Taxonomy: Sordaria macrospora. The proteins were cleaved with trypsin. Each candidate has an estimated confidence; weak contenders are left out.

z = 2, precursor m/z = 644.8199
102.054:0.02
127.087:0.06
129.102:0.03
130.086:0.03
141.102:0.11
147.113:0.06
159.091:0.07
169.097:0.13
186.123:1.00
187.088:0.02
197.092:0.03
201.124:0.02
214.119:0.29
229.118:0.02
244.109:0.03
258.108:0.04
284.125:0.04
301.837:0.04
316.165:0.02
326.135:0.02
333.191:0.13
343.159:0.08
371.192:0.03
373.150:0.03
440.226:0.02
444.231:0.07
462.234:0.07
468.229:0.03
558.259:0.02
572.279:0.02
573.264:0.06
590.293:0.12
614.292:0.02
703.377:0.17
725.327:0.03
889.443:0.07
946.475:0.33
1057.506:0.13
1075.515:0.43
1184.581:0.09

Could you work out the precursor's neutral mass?
Multiplying (m/z − 1.00728) by 2 gives a neutral mass of 1287.625 Da.

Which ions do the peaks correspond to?
y1 +K = 147.11 | y2 +W = 333.19 | y3 +E = 462.23 | y4 +Q = 590.29 | y5 +L = 703.38 | y7 +GW = 946.48 | y8 +E = 1075.52 | b2 +NV = 214.12 | b3 +E = 343.16 | y1-H2O = 129.10 | y1-NH3 = 130.09 | y2-NH3 = 316.17 | y4-H2O = 572.28 | y4-NH3 = 573.26 | y8-H2O = 1057.51 | b2-NH3 = 197.09 | b3-NH3 = 326.14 | a2 = 186.12 | internal VE-CO = 201.12 | internal VE = 229.12 | internal GW = 244.11 | internal QE = 258.11 | internal LQE = 371.19 | internal EGW = 373.15 | imm E = 102.05 | imm W = 159.09

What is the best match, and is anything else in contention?
  NVEGWLQEWK, very strong, 99%

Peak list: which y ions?
y1, y2, y3, y4, y5, y7 and y8.

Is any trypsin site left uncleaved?
Zero.